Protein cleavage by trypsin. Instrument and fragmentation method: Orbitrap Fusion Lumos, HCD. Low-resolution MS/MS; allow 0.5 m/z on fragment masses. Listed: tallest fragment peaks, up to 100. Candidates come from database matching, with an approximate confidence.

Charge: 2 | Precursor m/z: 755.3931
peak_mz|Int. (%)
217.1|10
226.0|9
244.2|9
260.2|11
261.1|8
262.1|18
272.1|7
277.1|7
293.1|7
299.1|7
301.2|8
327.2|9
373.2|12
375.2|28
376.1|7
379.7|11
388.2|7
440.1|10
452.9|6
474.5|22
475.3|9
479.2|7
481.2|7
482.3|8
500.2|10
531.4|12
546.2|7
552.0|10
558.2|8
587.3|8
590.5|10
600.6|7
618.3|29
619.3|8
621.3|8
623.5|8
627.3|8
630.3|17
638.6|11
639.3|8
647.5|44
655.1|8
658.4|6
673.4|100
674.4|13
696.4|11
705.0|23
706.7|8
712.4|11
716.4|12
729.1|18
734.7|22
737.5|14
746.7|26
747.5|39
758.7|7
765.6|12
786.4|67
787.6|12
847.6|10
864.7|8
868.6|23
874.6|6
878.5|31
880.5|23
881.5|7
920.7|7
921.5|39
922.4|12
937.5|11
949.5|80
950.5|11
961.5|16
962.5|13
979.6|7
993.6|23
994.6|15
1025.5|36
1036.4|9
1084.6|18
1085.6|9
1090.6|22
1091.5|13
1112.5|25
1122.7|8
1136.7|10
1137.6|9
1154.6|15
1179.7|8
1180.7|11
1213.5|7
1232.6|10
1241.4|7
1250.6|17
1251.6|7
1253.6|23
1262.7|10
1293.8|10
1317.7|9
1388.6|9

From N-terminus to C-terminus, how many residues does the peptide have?
13 residues in total.

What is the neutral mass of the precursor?
It comes to 1508.772 Da, via (m/z − 1.00728) × 2.

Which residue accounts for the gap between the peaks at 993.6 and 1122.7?
Delta = 129.1; match: glutamate (E) (residue mass 129.0).

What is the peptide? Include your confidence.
{"TDNGELDKYTLLK": "secure, 99%"}

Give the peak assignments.
- 217.1: b(2)
- 260.2: y(2)
- 373.2: y(3)
- 388.2: b(4)
- 474.5: y(4)
- 475.3: y(4) 13C
- 500.2: b(5)-NH3
- 590.5: y(10)++
- 630.3: b(6)
- 647.5: y(11)++
- 673.4: b(12)-H2O++
- 705.0: y(12)++
- 746.7: precursor-H2O++
- 765.6: y(6)
- 880.5: y(7)
- 881.5: y(7) 13C
- 993.6: y(8)
- 994.6: y(8) 13C
- 1036.4: b(9)
- 1122.7: y(9)
- 1179.7: y(10)
- 1232.6: b(11)-H2O
- 1250.6: b(11)
- 1251.6: b(11) 13C
- 1293.8: y(11)

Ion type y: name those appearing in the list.
y2, y3, y4, y6, y7, y8, y9, y10, y11 and y12.